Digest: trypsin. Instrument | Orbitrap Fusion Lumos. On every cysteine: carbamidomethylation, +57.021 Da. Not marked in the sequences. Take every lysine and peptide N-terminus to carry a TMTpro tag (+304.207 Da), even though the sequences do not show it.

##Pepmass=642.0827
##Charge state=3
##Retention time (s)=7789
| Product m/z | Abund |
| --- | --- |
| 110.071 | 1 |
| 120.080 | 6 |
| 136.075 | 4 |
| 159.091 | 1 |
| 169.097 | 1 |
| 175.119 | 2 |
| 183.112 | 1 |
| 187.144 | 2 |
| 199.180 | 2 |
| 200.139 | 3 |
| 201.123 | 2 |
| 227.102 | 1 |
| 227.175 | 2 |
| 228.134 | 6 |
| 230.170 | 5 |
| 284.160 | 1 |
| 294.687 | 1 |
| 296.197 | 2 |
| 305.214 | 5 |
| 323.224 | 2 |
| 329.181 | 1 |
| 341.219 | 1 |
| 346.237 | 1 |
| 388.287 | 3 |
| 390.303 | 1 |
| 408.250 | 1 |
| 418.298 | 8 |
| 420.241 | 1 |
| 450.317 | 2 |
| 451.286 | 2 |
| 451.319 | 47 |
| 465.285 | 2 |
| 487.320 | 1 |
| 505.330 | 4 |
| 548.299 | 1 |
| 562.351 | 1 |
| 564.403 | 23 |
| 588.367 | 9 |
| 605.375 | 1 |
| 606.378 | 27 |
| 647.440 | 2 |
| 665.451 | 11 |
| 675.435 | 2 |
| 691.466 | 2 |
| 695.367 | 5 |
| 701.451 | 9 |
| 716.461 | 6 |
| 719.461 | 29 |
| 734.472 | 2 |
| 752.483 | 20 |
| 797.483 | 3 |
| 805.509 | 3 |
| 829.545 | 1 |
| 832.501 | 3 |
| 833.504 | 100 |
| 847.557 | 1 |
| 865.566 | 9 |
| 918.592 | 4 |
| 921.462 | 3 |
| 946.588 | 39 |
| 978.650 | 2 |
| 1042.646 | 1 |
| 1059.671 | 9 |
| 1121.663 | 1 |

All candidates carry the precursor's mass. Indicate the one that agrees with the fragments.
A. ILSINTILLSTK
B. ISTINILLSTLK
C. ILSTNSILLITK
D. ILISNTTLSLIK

Select B (ISTINILLSTLK).

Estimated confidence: 99%
Peak identities: int(LS-H2O) 183.11, int(IL-CO) 199.18, int(IN-CO) 200.14, int(LS) 201.12, int(IL) 227.18, int(IN) 228.13, whole tag 305.21, int(TIN) 329.18, int(INI) 341.22, a1 390.30, b1 418.30, y1 451.32, b2-H2O 487.32, b2 505.33, y2 564.40, b3-H2O 588.37, b3 606.38, y3-H2O 647.44, y3 665.45, a4 691.47, b4-H2O 701.45, b4 719.46, y4-H2O 734.47, y4 752.48, a5 805.51, b5 833.50, y5-H2O 847.56, y5 865.57, a6 918.59, b6 946.59, y6 978.65, b7-NH3 1042.65, b7 1059.67